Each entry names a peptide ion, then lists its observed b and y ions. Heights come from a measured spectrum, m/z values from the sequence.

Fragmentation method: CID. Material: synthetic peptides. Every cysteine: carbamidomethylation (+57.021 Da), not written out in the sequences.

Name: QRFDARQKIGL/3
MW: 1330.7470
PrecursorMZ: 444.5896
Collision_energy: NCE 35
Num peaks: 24
132.10 1 y(1)
143.09 1 b(2)++
189.12 2 y(2)
274.13 1 b(4)++
285.17 1 b(2)
302.21 1 y(3)
309.65 1 b(5)++
387.70 5 b(6)++
393.25 100 y(7)++
430.30 3 y(4)
432.24 2 b(3)
451.73 1 b(7)++
515.78 2 b(8)++
524.30 1 y(9)++
547.26 47 b(4)
558.36 1 y(5)
572.32 3 b(9)++
600.83 5 b(10)++
602.35 2 y(10)++
618.30 1 b(5)
714.46 1 y(6)
774.40 1 b(6)
900.53 1 y(8)
902.46 1 b(7)

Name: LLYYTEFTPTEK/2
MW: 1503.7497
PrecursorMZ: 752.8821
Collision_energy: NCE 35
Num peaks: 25
227.18 11 b(2)
276.16 2 y(2)
361.69 1 y(6)++
377.20 4 y(3)
390.24 27 b(3)
474.26 100 y(4)
476.73 1 y(8)++
553.30 12 b(4)
558.27 1 y(9)++
575.30 67 y(5)
639.80 50 y(10)++
654.35 12 b(5)
696.34 2 y(11)++
722.37 49 y(6)
783.39 16 b(6)
851.41 43 y(7)
930.46 28 b(7)
952.46 72 y(8)
1031.51 44 b(8)
1115.53 49 y(9)
1128.56 1 b(9)
1229.61 1 b(10)
1278.59 60 y(10)
1358.65 4 b(11)
1391.67 2 y(11)

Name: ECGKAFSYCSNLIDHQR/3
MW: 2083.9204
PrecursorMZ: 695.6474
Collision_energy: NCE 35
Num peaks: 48
220.62 7 y(3)++
238.10 2 b(4)++
278.14 3 y(4)++
290.08 3 b(2)
303.18 14 y(2)
334.68 9 y(5)++
347.10 3 b(3)
347.15 3 b(6)++
391.22 6 y(6)++
440.24 40 y(3)
448.24 6 y(7)++
472.20 4 b(8)++
475.20 5 b(4)
491.76 8 y(8)++
546.23 8 b(5)
552.22 4 b(9)++
555.26 98 y(4)
571.77 20 y(9)++
595.73 9 b(10)++
652.76 41 b(11)++
653.30 49 y(10)++
668.35 100 y(5)
696.82 2 y(11)++
709.30 6 b(12)++
770.35 47 y(12)++
780.33 5 b(7)
781.43 24 y(6)
805.87 93 y(13)++
823.35 6 b(14)++
869.92 13 y(14)++
891.88 10 b(15)++
895.47 17 y(7)
898.43 58 y(15)++
943.40 9 b(8)
955.91 5 b(16)++
978.45 6 y(16)++
982.51 21 y(8)
1103.43 5 b(9)
1142.54 4 y(9)
1190.46 3 b(10)
1304.50 1 b(11)
1305.60 1 y(10)
1392.63 1 y(11)
1417.59 1 b(12)
1530.67 1 b(13)
1539.70 1 y(12)
1610.74 1 y(13)
1645.70 1 b(14)

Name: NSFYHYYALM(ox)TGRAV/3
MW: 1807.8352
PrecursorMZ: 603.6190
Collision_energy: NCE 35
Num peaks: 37
173.12 1 y(3)++
189.12 2 y(2)
202.08 8 b(2)
252.15 1 y(5)++
325.14 2 b(5)++
325.67 25 y(6)++
345.22 4 y(3)
349.15 8 b(3)
382.21 29 y(7)++
402.25 37 y(4)
406.67 2 b(6)++
417.73 13 y(8)++
488.20 18 b(7)++
499.26 8 y(9)++
503.29 80 y(5)
512.21 13 b(4)
523.72 24 b(8)++
580.26 63 b(9)++
649.27 6 b(5)
649.32 6 y(11)++
650.33 64 y(6)
653.78 60 b(10)++
704.31 44 b(11)++
730.85 32 y(12)++
732.82 7 b(12)++
763.41 12 y(7)
804.39 68 y(13)++
810.87 14 b(13)++
812.34 7 b(6)
834.45 8 y(8)
846.39 100 b(14)++
975.40 9 b(7)
997.51 1 y(9)
1046.44 41 b(8)
1159.52 13 b(9)
1160.58 8 y(10)
1464.63 1 b(12)